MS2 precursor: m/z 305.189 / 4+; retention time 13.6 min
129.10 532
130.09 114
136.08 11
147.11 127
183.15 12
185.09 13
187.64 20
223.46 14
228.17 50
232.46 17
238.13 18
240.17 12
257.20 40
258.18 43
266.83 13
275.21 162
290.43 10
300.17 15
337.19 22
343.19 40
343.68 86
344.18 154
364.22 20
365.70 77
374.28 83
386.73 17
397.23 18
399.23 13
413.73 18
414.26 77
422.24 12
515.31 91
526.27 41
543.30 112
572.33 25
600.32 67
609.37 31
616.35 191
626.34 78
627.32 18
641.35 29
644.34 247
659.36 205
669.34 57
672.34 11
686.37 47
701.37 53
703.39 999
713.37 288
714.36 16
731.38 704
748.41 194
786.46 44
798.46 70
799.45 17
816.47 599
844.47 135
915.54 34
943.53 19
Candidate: RTRETSIVKK
Conf.: very strong, 99%
Close rivals: none in contention
Molecular formula: C51H96N18O16 | Calculated monoisotopic mass: 1216.7252 Da | Explained intensity: 70% | Bond coverage: 6 of 9 | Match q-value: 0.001 | Observed mass: 1216.727 Da | Residues the ladder does not order: R1-R3, T5-S6
Peak labels: y1-H2O (129.10), y1-NH3 (130.09), y1 (147.11), y3 2+ (187.64), y2-H2O (257.20), y2-NH3 (258.18), y2 (275.21), y3 (374.28), b3-NH3 (397.23), b7-H2O 2+ (413.73), b3 (414.26), a4 (515.31), b4-NH3 (526.27), b4 (543.30), precursor 2+ (609.37), b5-H2O (626.34), b5-NH3 (627.32), a6 (703.39), b6-H2O (713.37), b6-NH3 (714.36), b6 (731.38), a7 (816.47), b7 (844.47), a8 (915.54), b8 (943.53)

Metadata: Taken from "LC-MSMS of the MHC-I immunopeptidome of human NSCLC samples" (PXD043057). Derived from Homo sapiens. Experimental condition: material: lung tumor tissue; clinical group: non-small cell lung carcinoma; extract: MHC class I immunoprecipitation (W6/32), eluted peptides. These peptides were analyzed without prior protease digestion. Tandem mass spectra were obtained on orbitrap.